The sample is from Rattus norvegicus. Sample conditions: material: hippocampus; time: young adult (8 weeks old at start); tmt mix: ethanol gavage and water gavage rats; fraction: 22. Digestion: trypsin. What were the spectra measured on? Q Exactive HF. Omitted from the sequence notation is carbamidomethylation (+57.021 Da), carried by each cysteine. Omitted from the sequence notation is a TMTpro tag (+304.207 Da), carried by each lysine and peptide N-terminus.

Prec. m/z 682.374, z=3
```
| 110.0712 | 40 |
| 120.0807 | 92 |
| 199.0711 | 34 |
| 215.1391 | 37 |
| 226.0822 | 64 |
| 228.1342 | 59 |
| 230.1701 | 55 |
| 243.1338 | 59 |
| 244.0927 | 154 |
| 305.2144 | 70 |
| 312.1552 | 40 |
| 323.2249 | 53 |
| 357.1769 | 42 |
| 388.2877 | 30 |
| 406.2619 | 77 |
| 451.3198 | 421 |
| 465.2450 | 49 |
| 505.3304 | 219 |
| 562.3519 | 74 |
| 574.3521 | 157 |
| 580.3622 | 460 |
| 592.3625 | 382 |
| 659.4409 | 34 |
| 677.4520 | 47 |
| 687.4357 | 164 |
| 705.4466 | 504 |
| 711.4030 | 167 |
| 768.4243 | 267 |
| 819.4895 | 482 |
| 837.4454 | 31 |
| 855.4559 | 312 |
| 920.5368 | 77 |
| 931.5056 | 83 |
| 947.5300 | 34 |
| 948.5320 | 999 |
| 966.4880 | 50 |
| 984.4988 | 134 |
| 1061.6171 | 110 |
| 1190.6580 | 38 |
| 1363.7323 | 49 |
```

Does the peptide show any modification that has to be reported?
Nope.

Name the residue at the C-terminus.
Lysine, i.e. K.

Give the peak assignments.
* 948.5320 = b6
* 705.4466 = b4
* 819.4895 = b5
* 580.3622 = y2
* 451.3198 = y1
* 592.3625 = b3
* 855.4559 = y5
* 768.4243 = y4
* 505.3304 = b2
* 711.4030 = y3
* 687.4357 = b4-H2O
* 574.3521 = b3-H2O
* 244.0927 = int(NE)
* 984.4988 = y6
* 1061.6171 = b7
* 931.5056 = b6-NH3
* 406.2619 = b1
* 920.5368 = a6
* 562.3519 = y2-H2O
* 305.2144 = cleaved tag
* 226.0822 = int(NE-H2O)
* 228.1342 = int(LN)
* 243.1338 = int(EL)
* 966.4880 = y6-H2O
* 677.4520 = a4
* 357.1769 = int(LNE)
* 1190.6580 = b8
* 215.1391 = int(EL-CO)
* 837.4454 = y5-H2O

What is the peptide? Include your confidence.
#1 TVSLNELESGMEK	almost certain

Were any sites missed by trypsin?
No missed sites.

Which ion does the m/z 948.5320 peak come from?
For m/z 948.5320, the assignment is b6: the first 6 residues (TVSLNE), charge 1+.

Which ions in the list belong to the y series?
y1, y2, y3, y4, y5 and y6.

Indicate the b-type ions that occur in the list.
b1, b2, b3, b4, b5, b6, b7 and b8.